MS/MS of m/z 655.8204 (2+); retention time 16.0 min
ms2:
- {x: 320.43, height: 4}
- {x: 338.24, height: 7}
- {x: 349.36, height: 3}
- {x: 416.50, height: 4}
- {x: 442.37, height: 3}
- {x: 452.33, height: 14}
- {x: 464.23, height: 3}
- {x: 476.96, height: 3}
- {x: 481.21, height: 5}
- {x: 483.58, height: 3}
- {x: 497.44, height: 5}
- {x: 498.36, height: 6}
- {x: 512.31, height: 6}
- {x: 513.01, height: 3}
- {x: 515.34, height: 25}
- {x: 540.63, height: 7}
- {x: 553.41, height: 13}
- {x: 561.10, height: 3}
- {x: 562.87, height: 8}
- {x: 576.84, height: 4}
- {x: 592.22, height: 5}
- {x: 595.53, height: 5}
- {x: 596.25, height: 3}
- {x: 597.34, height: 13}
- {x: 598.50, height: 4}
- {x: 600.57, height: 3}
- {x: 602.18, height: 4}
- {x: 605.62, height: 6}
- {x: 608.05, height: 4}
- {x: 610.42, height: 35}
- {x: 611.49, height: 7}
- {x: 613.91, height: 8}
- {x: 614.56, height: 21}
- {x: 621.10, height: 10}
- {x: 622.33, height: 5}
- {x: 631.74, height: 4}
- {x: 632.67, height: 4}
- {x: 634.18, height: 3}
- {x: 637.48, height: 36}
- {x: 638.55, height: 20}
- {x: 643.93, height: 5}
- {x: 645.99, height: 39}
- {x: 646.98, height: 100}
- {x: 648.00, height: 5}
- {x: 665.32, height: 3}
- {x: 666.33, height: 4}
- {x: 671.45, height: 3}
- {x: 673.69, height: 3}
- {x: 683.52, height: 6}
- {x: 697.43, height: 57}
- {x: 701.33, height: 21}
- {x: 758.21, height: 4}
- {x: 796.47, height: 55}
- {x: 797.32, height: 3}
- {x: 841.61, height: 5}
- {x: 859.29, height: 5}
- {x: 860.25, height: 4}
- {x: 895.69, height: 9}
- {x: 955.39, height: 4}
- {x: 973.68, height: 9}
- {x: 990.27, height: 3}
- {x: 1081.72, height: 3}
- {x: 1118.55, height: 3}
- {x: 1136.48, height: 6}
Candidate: GETQVVSGTNYR
Confidence: 99%
Mass error: +0.0 ppm | Backbone bonds with an ion: 8 of 11 | Observed mass: 1309.626 Da | Residues whose order the peaks leave open: G1-E2, T3-Q4, Y11-R12
Annotated peaks:
m/z 338.24: y2
m/z 452.33: y3
m/z 498.36: b5-NH3
m/z 515.34: b5
m/z 553.41: y4
m/z 562.87: y10^2+
m/z 597.34: b6-NH3
m/z 598.50: b6-NH3 13C
m/z 610.42: y5
m/z 611.49: y5 13C
m/z 614.56: b6
m/z 646.98: precursor-H2O^2+
m/z 683.52: b7-H2O
m/z 697.43: y6
m/z 701.33: b7
m/z 796.47: y7
m/z 797.32: y7 13C
m/z 895.69: y8
m/z 973.68: b10
m/z 1118.55: b11-H2O

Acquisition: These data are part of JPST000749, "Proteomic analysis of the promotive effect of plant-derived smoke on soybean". The study uses proteomics to examine how plant-derived smoke promotes the growth of soybean. Sample details: organism: Glycine max (soybean). Digestion of the proteins employed trypsin. Tandem mass spectra were obtained on LTQ Orbitrap. Fragment masses are of low resolution, good to about 0.5 m/z.